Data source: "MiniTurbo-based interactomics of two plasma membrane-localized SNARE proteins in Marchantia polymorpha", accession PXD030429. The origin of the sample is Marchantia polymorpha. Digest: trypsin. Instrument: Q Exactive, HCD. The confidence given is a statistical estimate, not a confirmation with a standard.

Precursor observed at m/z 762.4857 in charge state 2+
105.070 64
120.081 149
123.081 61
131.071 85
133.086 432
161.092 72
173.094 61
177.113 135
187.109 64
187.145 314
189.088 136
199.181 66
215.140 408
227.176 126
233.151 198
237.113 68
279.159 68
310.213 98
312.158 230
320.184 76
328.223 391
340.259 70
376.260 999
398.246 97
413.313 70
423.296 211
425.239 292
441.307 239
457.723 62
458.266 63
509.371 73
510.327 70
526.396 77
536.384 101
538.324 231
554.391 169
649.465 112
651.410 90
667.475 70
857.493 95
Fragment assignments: b2 (215.140) | b3 (328.223) | a2 (187.145) | int LPVD (425.239) | b4 (441.307) | int PVDLL (538.324) | int PVD (312.158) | b4-H2O (423.296) | y2 (233.151) | b5 (554.391) | b6-H2O (649.465) | b5-H2O (536.384) | b3-H2O (310.213) | y8 (857.493) | a5 (526.396) | y3 (320.184) | a4 (413.313) | b6 (667.475) | int LLL (340.259)
Leading candidate: TLLLLLPVDLLSTL
How sure: confident, 99%
Molecular formula: C73H130N14O20
Monoisotopic mass: 1522.9586 Da
Error: -1.1 ppm
Matched intensity: 53%
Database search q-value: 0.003
Measured neutral mass: 1522.957 Da
Specificity: one end was not made by the enzyme
Order taken from the database: T1-L2, P7-L11, T13-L14